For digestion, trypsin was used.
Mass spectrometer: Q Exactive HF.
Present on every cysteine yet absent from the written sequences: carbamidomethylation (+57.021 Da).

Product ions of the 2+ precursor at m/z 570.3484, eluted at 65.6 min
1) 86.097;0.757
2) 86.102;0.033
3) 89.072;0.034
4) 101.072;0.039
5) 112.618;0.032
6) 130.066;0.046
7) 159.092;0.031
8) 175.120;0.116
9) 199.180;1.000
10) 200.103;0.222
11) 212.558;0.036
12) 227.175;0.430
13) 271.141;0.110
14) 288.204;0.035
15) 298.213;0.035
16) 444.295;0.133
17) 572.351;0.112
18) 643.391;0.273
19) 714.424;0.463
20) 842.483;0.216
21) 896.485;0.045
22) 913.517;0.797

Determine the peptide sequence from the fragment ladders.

The 2+ precursor ion, m/z 570.3484, has neutral mass 1138.682 Da.

Reading the y ions from the C-terminus, with water plus a proton (19.018) as the start:
y1 175.120: +156.102 = R
y2 288.204: +113.084 = L/I
y ion 444.295: +156.091 = perhaps R, or G + V (order unknown)
y ion 572.351: +128.056 = Q
y ion 643.391: +71.040 = A
y ion 714.424: +71.033 = A
y ion 842.483: +128.059 = Q
y ion 913.517: +71.034 = A
From the last y ion to the intact peptide (MH+): 226.17 = tentatively L/I + L/I

b series, read from the N-terminus, beginning at a proton (1.007):
b2 227.175: +226.168 = tentatively L/I + L/I
b3 298.213: +71.038 = A

Together the steps give [gap 226.168]AQAAQ[gap 156.091]LR, with each open stretch written as its mass. Leu and Ile weigh the same, so both are written L.

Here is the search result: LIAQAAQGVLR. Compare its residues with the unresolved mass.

The gap of 226.168 is LI, calculated 226.168.
The gap of 156.091 is GV, calculated 156.090.
Its calculated mass is 1138.682 Da, and the precursor gives 1138.682.

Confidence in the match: 99%
Assigned peaks: y1 = 175.12 | y2 = 288.20 | y4 = 444.30 | y5 = 572.35 | y6 = 643.39 | y7 = 714.42 | y8 = 842.48 | y9 = 913.52 | b2 = 227.18 | b3 = 298.21 | y9-NH3 = 896.49 | a2 = 199.18 | int AQ = 200.10 | int AQA = 271.14 | imm. L/I = 86.10 | imm. Q = 101.07